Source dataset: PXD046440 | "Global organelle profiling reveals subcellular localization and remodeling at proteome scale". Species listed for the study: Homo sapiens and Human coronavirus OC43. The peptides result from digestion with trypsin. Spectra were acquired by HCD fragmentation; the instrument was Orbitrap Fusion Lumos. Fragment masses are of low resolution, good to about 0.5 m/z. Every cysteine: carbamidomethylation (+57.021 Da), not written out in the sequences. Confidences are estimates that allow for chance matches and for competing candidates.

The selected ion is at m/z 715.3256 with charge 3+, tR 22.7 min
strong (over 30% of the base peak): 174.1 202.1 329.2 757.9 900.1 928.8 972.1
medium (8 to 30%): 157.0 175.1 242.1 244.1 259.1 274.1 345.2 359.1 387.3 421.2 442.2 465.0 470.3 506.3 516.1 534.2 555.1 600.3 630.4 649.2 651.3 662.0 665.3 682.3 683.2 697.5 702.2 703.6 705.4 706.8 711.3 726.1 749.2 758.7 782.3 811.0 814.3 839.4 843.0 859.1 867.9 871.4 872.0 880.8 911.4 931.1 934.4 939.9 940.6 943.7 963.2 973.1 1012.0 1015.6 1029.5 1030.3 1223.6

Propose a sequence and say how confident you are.
NSGSGGGLSGM[Oxidation]GHTPEVEEAVR
Assignment confidence: very strong, 99%

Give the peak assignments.
y2 274.1, y3 345.2, y8 928.8, y8 2+ 465.0, y9 1029.5, y11 1223.6, y14 2+ 757.9, y16 2+ 843.0, y17 2+ 871.4, y18 2+ 900.1, y19 2+ 943.7, y20 2+ 972.1, y21 2+ 1015.6, b2 202.1, b3 259.1, b8 630.4, y8-NH3 911.4, b3-NH3 242.1, b4-NH3 329.2, b6-H2O 442.2, a2 174.1, y15 2+ or y7-NH3 814.3, y9 isotope 1030.3

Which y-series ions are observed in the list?
y2, y3, y8, y9, y11, y14, y16, y17, y18, y19, y20 and y21.